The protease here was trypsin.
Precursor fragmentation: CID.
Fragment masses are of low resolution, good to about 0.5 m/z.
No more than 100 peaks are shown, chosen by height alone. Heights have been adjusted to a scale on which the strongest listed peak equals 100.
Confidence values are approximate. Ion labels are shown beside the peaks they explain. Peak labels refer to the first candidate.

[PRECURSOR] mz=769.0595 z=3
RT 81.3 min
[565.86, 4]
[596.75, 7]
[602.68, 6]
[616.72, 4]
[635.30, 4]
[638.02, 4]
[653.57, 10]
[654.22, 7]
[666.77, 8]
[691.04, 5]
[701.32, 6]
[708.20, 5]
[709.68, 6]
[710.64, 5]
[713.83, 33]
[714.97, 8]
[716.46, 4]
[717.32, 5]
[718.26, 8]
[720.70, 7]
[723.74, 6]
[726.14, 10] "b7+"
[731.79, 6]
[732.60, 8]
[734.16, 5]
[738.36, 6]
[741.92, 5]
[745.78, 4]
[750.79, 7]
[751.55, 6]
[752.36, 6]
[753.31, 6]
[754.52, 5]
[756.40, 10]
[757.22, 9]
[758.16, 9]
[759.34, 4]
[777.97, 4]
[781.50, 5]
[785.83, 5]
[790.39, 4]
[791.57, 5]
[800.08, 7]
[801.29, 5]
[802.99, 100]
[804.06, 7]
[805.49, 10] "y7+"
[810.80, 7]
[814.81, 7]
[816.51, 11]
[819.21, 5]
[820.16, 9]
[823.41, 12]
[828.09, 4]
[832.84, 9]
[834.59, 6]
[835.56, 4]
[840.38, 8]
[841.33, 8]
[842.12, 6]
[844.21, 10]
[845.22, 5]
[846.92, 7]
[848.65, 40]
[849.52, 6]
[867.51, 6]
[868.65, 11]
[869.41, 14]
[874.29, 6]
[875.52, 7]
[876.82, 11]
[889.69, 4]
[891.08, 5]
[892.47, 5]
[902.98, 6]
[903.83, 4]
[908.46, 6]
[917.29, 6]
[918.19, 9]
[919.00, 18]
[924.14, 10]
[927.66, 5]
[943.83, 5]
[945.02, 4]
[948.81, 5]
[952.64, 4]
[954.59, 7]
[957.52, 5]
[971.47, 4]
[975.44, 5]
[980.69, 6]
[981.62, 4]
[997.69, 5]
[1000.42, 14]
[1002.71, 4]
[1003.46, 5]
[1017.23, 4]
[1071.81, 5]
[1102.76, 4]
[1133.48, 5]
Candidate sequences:
#1 RGPSPAC[Carbamidomethyl]SDSSTLALIHSALHK (0.90)
Cleavages seen: 2 of 21 | Order not fixed by the main ion series: R1-C7, S8-L15, I16-K22